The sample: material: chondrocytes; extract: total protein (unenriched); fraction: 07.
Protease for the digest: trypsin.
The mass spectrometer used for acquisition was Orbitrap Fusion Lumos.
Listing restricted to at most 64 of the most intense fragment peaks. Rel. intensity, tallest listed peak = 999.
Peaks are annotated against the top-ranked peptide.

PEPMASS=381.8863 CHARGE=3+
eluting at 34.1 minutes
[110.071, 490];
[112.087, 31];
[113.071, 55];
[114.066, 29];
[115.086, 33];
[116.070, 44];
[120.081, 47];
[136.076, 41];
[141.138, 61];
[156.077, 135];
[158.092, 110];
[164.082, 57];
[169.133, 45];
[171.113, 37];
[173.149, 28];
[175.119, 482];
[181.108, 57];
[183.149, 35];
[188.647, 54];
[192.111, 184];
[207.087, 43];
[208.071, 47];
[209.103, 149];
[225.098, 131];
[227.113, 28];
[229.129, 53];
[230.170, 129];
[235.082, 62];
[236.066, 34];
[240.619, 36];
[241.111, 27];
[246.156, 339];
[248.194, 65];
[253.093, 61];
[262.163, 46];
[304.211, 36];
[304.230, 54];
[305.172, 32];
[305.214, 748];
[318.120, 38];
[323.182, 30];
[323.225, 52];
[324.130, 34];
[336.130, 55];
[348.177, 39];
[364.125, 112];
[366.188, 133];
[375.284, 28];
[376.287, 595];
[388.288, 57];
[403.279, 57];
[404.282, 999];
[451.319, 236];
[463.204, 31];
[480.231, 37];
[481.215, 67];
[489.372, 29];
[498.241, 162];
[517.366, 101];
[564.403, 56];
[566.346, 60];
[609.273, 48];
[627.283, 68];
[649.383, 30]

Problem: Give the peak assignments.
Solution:
y1	175.119
y2	246.156
y3++	192.111
y4	498.241
y5	627.283
b1	404.282
b2	517.366
y1-NH3	158.092
y2-NH3	229.129
y3-NH3	366.188
y4-H2O	480.231
y4-NH3	481.215
y4-NH3++	241.111
y5-H2O	609.273
a1	376.287
a2	489.372
internal-HA-CO	181.108
internal-HA	209.103
internal-N(deam)H-CO	225.098
internal-N(deam)H	253.093
internal-N(deam)HA	324.130
imm. H	110.071
imm. R-NH3	112.087
intact tag	305.214

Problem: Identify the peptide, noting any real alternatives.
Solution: (tmtpro)-VLEN(deam)HAR (0.99)

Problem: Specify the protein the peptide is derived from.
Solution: Protein transport protein Sec31A (Sec31a, Q3UPL0), residues 255 to 261.

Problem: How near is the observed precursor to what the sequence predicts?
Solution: Using the theoretical m/z of 381.8862, one obtains an error of +0.2 ppm.

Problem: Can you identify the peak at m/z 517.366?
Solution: Ion b2 is the peak at m/z 517.366: the first 2 residues (VL), charge 1+.